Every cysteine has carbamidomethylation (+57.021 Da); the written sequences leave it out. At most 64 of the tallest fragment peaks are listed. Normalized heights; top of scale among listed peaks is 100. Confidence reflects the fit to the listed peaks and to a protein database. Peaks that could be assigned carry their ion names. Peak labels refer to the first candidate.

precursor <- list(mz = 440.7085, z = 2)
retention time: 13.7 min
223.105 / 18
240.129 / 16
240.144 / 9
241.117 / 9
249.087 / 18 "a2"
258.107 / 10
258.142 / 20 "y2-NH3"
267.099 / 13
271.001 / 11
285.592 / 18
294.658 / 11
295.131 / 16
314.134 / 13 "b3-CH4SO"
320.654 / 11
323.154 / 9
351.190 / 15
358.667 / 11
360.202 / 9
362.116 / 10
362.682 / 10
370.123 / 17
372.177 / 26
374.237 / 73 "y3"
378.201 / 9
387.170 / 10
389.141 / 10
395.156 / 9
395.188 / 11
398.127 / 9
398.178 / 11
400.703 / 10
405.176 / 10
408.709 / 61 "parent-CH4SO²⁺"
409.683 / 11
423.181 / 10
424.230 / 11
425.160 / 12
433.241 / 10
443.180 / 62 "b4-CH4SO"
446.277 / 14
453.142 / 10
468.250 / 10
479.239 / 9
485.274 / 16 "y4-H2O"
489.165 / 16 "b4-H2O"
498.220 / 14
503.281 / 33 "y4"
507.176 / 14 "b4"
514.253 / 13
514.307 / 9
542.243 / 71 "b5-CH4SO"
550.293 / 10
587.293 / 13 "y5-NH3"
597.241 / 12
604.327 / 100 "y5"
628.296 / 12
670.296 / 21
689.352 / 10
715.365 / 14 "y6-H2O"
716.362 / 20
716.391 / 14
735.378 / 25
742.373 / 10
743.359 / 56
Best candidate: M[Oxidation]ETEVQK
Probability: 95%
Modifications: oxidation on M1; Calculated monoisotopic mass: 879.4008 Da; Explained intensity: 44%; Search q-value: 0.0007; Protein: Ribosome-recycling factor (frr, B8GWS0); Protein's organism: Caulobacter vibrioides; Neutral mass: 879.402 Da; Stretches of unproven order: M1-E2, V5-K7

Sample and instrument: Origin (species): Caulobacter vibrioides NA1000. The sample: strain: NA1000; material: whole cells. Proteolytic enzyme: trypsin. Note that the instrument was timsTOF Pro.